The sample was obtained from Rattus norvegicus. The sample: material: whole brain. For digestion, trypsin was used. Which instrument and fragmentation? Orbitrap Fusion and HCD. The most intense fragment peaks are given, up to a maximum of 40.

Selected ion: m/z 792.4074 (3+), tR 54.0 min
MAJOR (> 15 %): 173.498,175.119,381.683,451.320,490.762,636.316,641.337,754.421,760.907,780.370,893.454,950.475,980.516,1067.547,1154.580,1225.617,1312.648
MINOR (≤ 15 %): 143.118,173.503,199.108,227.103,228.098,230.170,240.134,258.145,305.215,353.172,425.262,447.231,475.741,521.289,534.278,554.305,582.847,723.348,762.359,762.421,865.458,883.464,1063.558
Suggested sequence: [TMTpro]-SEDSGIGLSASSPELSEHLR
P(correct): 0.99
Calculated mass: 2374.1937 Da
Explained intensity: 78%
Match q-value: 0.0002
Observed mass: 2374.200 Da
Annotation:
175.119  y1
199.108  int(PE-CO)
227.103  int(PE)
240.134  int(SGI-H2O)
258.145  int(SGI)
305.215  tag ion
425.262  y3
490.762  y8²⁺
521.289  b2
534.278  y9²⁺
554.305  y4
636.316  b3
641.337  y5
723.348  b4
754.421  y6
762.359  b5-H2O
780.370  b5
865.458  y7-H2O
883.464  y7
893.454  b6
950.475  b7
980.516  y8
1063.558  b8
1067.547  y9
1154.580  y10
1225.617  y11
1312.648  y12